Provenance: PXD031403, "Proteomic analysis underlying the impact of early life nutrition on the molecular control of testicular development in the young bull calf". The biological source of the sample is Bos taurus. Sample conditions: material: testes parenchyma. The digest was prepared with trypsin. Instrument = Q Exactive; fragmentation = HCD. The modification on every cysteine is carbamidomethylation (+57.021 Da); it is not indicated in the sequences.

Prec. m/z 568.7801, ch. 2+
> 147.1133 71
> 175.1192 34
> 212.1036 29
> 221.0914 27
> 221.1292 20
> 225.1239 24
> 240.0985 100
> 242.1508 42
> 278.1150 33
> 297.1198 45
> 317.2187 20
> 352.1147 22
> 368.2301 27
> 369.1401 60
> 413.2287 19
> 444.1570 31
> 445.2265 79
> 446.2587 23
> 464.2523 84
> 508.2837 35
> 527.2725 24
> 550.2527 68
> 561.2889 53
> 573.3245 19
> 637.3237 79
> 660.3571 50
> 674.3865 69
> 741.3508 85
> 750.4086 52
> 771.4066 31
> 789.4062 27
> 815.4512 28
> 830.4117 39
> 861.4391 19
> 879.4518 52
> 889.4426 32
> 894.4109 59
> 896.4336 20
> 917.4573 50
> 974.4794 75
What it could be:
- EQELEM(+15.99)TIK, confident
Chemical formula: C47H81N11O19S
Theoretical neutral mass: 1135.5431 Da
Bonds covered: 5 of 8
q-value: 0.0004
From protein: Golgin A4 (GOLGA4, A0A3Q1N365)
Taxon: Bos taurus
Measured neutral mass: 1135.546 Da
Interpreted peaks: [(147.1133, "y1"), (240.0985, "b2-18"), (369.1401, "b3-18"), (508.2837, "y4"), (573.3245, "y5-64"), (637.3237, "y5"), (750.4086, "y6"), (815.4512, "y7-64"), (861.4391, "y7-18"), (879.4518, "y7")]
Apparently also in the isolation window: YGGAEVDELGK (2+, m/z 569.27): b2 221.0914, b3 278.1150, y3 317.2187, y4 446.2587, y5 561.2889, y6 660.3571, y7 789.4062, y9 917.4573, y10 974.4794